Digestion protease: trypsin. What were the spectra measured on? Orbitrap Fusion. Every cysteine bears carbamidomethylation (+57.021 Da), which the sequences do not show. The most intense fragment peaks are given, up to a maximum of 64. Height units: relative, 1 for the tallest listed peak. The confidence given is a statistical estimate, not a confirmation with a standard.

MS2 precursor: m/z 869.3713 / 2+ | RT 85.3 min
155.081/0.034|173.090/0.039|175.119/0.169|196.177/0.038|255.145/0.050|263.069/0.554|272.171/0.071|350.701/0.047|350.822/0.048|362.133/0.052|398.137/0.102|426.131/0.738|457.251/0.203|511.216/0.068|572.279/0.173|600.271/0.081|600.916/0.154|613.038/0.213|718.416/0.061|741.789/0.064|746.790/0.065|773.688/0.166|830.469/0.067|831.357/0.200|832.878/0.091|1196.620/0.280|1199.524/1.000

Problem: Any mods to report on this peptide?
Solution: Yes, the peptide carries oxidation on M1.

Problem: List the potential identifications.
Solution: M[+15.9949]DYIPGVDGSDDGQPR (0.99)

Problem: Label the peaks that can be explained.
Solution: 155.081 (internal-PG), 175.119 (y1), 255.145 (y2-17), 263.069 (b2), 272.171 (y2), 362.133 (b3-64), 398.137 (a3), 426.131 (b3), 457.251 (y4), 572.279 (y5), 600.271 (y12^2), 831.357 (y8), 1199.524 (y12)

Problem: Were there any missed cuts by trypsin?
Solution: No missed sites.

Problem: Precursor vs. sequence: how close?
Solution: The computed m/z is 869.3729; the error is therefore -1.8 ppm.